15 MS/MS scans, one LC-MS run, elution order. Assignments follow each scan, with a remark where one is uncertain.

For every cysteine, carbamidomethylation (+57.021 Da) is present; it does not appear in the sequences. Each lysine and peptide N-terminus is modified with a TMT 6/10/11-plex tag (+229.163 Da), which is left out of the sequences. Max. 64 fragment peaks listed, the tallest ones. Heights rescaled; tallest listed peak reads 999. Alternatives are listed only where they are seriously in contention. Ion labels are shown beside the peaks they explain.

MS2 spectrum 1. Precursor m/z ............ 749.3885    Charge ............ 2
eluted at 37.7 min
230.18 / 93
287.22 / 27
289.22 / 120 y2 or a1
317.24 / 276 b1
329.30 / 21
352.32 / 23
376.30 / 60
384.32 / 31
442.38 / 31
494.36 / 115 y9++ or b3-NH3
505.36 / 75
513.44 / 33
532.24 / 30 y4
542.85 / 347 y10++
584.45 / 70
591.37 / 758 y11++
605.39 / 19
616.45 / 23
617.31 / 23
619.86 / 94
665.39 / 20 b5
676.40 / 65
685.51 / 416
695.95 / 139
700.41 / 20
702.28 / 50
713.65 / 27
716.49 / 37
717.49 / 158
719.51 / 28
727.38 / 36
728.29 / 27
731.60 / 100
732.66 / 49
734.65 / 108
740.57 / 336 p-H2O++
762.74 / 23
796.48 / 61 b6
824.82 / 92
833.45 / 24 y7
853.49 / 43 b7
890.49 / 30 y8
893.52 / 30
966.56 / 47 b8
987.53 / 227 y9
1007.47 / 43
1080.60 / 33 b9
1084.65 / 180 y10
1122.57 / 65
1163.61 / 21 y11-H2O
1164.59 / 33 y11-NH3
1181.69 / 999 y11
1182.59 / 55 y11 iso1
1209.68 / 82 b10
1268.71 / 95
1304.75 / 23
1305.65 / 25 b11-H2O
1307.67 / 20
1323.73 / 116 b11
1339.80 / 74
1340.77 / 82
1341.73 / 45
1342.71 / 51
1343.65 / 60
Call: SPPPGMGLNQ[Deamidated]NR
Match confidence: 95%
Source protein: Splicing factor, proline- and glutamine-rich (SFPQ, P23246) | Residues: 33-44

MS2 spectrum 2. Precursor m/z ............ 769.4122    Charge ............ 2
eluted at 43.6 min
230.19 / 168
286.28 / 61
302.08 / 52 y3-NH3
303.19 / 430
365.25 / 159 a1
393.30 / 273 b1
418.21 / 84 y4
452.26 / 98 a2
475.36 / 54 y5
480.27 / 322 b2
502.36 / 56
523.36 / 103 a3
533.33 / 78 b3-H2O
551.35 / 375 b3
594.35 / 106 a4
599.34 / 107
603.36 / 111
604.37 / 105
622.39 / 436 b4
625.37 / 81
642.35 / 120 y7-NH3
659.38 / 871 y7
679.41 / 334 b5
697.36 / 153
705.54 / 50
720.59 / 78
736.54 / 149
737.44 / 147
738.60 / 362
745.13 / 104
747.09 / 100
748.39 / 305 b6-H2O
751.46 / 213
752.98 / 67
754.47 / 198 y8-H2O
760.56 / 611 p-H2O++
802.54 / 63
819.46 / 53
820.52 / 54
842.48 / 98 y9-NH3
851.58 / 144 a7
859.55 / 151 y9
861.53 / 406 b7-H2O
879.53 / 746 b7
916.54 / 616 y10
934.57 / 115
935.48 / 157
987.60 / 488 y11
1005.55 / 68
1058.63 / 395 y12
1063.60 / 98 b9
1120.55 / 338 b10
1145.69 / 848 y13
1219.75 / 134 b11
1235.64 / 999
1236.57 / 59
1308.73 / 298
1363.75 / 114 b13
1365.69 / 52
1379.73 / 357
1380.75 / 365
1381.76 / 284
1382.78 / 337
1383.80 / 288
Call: YSAAGSIPSGVSGR
Match confidence: 99%
Source protein: G-rich sequence factor 1 (GRSF1, Q12849) | Residues: 33-46 | Specificity: one end was not made by the enzyme

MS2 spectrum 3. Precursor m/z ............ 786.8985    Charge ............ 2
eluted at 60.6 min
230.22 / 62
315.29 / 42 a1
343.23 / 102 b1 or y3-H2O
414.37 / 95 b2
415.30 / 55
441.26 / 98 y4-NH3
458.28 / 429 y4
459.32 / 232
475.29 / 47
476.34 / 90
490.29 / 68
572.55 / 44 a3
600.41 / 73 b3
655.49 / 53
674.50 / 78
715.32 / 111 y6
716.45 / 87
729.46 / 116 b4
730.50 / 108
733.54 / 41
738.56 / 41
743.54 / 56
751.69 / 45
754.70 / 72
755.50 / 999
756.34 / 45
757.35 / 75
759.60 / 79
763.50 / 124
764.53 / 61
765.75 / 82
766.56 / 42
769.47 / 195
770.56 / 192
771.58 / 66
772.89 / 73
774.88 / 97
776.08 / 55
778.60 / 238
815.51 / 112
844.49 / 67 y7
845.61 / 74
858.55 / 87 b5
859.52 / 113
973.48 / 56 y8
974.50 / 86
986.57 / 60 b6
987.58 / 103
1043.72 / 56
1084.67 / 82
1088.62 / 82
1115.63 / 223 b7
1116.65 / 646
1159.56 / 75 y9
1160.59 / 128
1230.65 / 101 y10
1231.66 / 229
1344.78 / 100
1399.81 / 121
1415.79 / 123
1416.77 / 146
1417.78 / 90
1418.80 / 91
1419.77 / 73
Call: LAWEQ[Deamidated]QEPGER
Match confidence: 95%
Next best: LAWEQQ[Deamidated]EPGER (prob. 5%)
The doubt is over which residue is modified.
Source protein: Ribosome biogenesis protein BOP1 (BOP1, Q14137) | Residues: 328-338

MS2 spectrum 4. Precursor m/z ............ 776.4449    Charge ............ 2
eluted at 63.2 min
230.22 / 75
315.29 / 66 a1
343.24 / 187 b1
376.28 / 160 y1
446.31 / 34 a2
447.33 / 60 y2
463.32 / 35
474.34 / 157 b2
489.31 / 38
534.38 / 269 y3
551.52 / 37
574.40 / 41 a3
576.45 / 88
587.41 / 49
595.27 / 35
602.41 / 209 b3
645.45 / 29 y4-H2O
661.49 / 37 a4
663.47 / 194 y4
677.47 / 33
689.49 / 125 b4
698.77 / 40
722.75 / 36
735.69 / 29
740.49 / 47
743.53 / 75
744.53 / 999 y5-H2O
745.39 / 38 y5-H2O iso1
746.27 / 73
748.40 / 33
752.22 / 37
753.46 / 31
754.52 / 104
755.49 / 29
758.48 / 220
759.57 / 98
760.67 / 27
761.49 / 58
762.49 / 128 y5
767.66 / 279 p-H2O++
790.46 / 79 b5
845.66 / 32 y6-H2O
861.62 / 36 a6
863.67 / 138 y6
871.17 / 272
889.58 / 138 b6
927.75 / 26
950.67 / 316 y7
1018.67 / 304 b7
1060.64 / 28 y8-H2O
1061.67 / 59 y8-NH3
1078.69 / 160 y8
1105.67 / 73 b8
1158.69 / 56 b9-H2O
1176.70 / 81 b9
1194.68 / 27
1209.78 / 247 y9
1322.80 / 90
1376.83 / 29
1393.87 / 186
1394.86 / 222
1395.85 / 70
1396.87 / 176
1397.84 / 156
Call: LMQSTVESAK
Match confidence: 99%
Source protein: C-1-tetrahydrofolate synthase, cytoplasmic (MTHFD1, P11586) | Residues: 283-292 | Specificity: one end was not made by the enzyme

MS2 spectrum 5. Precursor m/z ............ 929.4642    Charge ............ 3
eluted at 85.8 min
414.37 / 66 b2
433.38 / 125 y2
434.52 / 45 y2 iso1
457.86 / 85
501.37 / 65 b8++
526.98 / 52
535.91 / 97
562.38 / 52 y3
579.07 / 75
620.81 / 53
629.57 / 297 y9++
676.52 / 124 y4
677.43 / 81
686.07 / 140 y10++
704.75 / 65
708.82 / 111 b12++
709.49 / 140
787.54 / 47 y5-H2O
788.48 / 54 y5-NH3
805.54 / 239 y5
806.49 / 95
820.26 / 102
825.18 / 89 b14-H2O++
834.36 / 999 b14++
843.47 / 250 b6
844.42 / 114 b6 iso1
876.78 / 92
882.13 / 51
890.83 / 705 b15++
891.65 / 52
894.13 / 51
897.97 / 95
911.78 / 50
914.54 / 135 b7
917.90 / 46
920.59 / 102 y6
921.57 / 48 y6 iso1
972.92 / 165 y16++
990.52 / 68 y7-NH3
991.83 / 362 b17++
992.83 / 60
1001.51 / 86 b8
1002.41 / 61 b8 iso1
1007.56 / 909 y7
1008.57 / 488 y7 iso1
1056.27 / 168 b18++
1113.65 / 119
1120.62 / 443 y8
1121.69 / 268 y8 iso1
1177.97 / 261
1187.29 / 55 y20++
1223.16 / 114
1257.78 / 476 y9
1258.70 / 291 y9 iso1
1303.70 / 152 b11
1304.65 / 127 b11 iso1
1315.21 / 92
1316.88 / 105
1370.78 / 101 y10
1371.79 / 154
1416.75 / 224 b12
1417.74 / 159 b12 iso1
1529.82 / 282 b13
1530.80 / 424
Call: IACN[Ammonia-loss]GDASSSQIIHISDENEGK
Match confidence: 70%

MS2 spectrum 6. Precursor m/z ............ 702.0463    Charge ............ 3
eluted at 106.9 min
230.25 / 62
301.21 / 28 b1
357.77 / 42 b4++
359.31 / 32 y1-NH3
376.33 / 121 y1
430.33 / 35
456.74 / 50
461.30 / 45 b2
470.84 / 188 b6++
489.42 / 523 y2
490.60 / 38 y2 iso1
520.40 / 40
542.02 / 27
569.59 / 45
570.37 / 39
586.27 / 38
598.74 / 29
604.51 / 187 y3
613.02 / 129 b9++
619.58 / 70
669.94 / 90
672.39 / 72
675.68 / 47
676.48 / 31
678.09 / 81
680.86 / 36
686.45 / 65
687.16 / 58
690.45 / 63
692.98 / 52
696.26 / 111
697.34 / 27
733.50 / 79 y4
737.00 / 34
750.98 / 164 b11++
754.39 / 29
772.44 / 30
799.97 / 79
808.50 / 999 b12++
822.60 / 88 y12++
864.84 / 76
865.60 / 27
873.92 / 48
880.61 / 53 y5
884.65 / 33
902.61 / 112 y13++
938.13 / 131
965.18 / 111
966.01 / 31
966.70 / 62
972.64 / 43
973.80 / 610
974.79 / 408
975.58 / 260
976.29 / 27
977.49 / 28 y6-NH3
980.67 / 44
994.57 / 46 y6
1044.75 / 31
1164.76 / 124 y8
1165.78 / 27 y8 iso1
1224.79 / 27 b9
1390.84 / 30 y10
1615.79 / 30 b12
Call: ACPRPEGLNFQ[Deamidated]DLK
Match confidence: 99%
Source protein: Replication protein A 32 kDa subunit (RPA2, P15927) | Residues: 218-231

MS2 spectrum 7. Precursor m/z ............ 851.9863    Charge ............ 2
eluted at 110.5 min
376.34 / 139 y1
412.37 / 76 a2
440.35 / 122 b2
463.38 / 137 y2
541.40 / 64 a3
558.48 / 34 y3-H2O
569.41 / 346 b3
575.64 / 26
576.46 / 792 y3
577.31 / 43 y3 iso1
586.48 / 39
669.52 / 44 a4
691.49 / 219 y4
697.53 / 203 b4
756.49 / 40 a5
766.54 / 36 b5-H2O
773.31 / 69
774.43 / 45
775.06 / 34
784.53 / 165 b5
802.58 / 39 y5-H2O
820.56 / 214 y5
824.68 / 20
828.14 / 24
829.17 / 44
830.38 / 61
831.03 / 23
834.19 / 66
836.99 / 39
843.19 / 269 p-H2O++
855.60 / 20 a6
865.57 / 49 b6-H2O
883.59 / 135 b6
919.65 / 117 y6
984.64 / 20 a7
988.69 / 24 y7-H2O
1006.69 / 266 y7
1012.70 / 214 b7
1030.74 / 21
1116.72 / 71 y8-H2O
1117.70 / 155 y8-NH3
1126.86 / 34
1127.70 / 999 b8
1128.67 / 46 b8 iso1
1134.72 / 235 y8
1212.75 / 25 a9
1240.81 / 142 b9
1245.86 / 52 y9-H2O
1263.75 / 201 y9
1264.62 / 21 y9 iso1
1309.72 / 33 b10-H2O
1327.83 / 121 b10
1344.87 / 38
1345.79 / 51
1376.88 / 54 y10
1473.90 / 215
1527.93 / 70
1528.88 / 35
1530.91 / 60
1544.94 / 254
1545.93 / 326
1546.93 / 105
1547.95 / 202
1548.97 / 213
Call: PLEQSVEDLSK
Match confidence: 99%
Source protein: Formin-like protein 1 (FMNL1, O95466) | Residues: 180-190

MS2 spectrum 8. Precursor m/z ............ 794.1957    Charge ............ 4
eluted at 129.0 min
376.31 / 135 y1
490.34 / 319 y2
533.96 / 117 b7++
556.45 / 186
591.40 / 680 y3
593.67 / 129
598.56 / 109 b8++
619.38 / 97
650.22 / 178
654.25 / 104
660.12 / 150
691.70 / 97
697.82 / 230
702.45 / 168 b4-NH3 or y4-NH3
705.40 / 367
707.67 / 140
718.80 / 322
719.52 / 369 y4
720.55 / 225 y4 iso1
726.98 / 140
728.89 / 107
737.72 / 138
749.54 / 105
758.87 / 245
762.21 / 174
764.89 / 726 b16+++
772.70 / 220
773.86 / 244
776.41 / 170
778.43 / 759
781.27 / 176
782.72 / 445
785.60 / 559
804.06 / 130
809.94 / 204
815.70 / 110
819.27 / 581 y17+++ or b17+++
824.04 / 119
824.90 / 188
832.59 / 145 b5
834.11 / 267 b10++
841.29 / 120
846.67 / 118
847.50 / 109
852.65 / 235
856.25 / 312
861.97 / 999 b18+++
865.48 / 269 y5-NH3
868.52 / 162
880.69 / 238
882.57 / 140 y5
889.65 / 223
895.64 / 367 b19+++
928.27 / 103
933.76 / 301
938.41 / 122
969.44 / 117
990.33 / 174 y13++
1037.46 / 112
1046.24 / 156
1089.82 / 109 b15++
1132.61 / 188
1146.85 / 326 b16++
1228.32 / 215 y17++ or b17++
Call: VFQS[Formyl]LPHENKPLTLSNYQTNK
Match confidence: 65%
Next best: VFQSLPHENKPLT[Formyl]LSNYQTNK (prob. 5%)
The doubt is over which residue is modified.

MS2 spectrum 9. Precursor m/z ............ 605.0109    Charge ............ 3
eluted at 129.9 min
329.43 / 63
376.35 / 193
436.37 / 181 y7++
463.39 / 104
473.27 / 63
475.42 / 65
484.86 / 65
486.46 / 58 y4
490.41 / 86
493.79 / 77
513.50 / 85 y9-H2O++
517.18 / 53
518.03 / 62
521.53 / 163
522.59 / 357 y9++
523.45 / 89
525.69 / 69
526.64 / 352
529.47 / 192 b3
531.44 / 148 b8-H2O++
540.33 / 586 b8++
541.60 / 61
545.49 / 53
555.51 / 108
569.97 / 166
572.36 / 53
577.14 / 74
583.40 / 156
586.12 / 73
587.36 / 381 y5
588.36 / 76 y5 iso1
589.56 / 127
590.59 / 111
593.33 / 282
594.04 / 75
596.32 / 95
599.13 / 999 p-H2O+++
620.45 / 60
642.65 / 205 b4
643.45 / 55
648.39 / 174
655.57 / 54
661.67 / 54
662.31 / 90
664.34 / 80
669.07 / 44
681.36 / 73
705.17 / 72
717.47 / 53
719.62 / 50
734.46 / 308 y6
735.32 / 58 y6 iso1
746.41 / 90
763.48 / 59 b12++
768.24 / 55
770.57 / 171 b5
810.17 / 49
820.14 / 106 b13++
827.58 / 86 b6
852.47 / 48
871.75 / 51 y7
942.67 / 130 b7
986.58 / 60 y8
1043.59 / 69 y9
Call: LGELQGN[Deamidated]HFTVVLR
Match confidence: 99%
Source protein: Pseudouridylate synthase 7 homolog (PUS7, Q96PZ0) | Residues: 337-350

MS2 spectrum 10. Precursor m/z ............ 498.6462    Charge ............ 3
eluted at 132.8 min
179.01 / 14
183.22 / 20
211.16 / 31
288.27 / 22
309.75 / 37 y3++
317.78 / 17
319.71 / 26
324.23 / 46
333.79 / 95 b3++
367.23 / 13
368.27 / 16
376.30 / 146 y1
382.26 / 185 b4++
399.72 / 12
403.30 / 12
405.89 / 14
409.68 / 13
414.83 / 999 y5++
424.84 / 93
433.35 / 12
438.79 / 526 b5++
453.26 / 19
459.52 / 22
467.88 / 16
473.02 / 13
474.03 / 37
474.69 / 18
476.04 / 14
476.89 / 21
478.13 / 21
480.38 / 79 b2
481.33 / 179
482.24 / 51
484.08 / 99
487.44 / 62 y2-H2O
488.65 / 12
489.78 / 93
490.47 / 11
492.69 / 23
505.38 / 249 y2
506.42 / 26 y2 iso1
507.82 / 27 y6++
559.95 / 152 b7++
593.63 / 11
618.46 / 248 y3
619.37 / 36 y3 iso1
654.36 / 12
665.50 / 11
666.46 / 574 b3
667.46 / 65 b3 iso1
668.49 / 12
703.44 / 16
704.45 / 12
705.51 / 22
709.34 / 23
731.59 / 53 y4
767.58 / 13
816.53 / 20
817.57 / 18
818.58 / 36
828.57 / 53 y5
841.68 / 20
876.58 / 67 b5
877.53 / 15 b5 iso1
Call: HLWPLIEK
Match confidence: 99%
Source protein: Isoamyl acetate-hydrolyzing esterase 1 homolog (IAH1, Q2TAA2) | Residues: 211-218 | Specificity: one end was not made by the enzyme

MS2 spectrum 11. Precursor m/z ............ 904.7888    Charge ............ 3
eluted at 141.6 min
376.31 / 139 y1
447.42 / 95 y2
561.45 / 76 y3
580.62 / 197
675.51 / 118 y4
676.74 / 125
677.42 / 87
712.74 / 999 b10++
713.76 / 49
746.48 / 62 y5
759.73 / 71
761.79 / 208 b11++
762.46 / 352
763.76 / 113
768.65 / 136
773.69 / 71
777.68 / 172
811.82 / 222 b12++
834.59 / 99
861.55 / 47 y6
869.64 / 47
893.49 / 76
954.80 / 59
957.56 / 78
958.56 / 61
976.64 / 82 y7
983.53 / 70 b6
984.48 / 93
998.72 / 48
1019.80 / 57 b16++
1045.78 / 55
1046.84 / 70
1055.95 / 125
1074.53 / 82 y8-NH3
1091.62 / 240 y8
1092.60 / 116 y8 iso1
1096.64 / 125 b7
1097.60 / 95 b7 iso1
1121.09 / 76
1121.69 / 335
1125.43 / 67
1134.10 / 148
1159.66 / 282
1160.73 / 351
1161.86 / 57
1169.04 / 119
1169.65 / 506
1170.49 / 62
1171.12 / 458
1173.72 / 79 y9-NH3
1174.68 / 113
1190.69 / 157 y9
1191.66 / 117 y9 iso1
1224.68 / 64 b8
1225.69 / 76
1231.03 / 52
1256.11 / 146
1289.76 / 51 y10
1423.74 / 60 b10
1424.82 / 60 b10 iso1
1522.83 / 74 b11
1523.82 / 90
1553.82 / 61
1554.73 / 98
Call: Q[Deamidated]FYDQALQQAVVDDDANNAK
Match confidence: 45%
Next best: QFYDQ[Deamidated]ALQQAVVDDDANNAK (prob. 45%)
The doubt is over which residue is modified.
Source protein: CD81 antigen (CD81, P60033) | Residues: 125-144

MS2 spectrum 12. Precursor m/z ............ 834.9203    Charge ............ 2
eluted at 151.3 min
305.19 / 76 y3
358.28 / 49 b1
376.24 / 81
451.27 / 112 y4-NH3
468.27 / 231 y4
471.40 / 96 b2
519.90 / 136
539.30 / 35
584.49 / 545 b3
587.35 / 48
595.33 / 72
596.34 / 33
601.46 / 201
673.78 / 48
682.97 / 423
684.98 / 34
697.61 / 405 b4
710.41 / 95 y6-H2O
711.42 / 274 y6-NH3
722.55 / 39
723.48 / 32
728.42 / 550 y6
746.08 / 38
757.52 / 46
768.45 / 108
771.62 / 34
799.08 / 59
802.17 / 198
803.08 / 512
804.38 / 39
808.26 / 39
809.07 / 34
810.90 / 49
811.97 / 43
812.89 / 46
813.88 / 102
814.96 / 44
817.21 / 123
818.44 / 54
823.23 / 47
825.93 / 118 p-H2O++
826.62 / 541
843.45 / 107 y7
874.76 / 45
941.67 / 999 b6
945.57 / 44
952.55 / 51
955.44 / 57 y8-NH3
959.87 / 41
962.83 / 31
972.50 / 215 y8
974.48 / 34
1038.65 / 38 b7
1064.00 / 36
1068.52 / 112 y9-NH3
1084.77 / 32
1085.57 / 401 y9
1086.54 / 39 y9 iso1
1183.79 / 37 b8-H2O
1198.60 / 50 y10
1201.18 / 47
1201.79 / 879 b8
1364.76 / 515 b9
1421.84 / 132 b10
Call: QLIIEDPYYGND
Match confidence: 99%
Source protein: Low molecular weight phosphotyrosine protein phosphatase (ACP1, P24666) | Residues: 125-136 | Specificity: one end was not made by the enzyme

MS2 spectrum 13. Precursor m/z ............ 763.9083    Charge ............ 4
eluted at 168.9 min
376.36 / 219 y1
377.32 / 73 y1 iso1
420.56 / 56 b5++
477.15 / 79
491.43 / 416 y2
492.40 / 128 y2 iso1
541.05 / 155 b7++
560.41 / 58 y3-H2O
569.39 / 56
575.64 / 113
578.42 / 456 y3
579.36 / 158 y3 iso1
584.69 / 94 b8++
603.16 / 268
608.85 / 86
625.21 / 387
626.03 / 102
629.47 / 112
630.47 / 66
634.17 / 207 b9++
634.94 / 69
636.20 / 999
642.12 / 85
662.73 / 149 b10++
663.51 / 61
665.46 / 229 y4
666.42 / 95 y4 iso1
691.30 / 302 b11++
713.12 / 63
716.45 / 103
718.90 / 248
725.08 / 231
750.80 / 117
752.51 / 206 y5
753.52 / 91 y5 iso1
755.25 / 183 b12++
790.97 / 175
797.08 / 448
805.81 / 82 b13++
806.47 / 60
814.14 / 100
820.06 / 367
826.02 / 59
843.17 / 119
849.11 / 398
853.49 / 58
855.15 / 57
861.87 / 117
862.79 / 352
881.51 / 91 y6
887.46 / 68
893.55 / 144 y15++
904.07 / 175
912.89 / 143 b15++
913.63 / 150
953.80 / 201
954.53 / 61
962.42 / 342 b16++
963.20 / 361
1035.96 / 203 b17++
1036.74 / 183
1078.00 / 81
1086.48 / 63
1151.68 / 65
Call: EHPFVLQSVGGQTLTVFTESSSDK via the M+1 peak
Match confidence: 55%
Next best: EHPFVLQ[Deamidated]SVGGQTLTVFTESSSDK (prob. 40%)
Deamidation and a 13C precursor both add about 1 Da.
Source protein: General transcription factor IIF subunit 2 (GTF2F2, P13984) | Residues: 80-103

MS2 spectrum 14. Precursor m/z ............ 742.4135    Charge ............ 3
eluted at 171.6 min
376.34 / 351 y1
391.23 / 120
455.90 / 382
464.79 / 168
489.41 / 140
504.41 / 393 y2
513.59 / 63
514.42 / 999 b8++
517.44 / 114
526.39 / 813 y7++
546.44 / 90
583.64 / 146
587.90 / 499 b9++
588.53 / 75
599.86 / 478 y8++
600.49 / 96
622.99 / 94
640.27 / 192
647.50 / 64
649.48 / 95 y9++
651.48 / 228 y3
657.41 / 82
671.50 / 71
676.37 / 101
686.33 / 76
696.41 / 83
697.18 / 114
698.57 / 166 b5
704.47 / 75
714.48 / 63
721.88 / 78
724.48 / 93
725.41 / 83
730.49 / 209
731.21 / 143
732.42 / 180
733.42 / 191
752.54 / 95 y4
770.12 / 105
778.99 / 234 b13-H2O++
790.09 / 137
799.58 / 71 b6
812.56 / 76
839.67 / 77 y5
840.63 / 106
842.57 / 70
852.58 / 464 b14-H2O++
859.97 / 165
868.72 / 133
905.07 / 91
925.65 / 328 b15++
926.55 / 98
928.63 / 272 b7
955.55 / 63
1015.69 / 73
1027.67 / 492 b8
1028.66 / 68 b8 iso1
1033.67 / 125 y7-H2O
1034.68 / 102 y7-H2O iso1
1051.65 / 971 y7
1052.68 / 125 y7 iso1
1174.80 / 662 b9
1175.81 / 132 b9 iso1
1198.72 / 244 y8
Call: AQGLVTEVFPDSTFQK
Match confidence: 99%
Source protein: Enoyl-CoA delta isomerase 2 (ECI2, O75521) | Residues: 313-328 | Specificity: one end was not made by the enzyme

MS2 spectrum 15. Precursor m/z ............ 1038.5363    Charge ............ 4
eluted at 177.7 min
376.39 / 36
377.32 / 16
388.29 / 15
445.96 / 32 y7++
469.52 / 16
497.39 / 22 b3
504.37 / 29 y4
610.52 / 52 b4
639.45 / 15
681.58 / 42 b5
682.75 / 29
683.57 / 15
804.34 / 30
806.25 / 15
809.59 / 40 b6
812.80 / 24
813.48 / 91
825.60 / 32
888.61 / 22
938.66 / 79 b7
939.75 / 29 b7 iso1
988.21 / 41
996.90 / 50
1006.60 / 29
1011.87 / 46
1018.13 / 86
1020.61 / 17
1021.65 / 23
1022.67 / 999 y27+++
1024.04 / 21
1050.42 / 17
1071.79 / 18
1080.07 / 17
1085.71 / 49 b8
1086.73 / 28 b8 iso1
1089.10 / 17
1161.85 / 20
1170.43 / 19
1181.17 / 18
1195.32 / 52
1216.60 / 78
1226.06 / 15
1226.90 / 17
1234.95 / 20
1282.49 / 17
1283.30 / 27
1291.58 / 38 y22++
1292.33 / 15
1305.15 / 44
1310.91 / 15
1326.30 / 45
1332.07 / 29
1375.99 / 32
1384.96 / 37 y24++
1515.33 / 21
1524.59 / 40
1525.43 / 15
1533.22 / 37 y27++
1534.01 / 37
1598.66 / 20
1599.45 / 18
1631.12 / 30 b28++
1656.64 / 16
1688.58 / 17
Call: GPLLAQEM[Oxidation]PTVSVLEYALPQRPPQ[Deamidated]GPEDDRDLSER via the M+1 peak
Match confidence: 40%
Next best: GPLLAQEM[Oxidation]PTVSVLEYALPQRPPQGPEDDRDLSER via the M+2 peak (prob. 25%); GPLLAQEM[Oxidation]PTVSVLEYALPQ[Deamidated]RPPQGPEDDRDLSER via the M+1 peak (prob. 20%)
Deamidation and a 13C precursor both add about 1 Da.
Source protein: Protein PAT1 homolog 1 (PATL1, Q86TB9) | Residues: 137-171

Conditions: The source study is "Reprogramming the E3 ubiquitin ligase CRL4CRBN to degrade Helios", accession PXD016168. Biological source: Homo sapiens. Conditions of this sample: run type: fraction series; strain: Jurkat; material: cells; health: T-cell acute lymphoblastic leukemia cell line; time: 4 hours; tmt channels: vehicle (DMSO) x3, ALV1 1 µM, ALV2 1 µM; fraction: 17. Digest: trypsin. The mass spectrometer used was Orbitrap Fusion Lumos, with CID as the fragmentation method. Fragment tolerance: 0.5 m/z.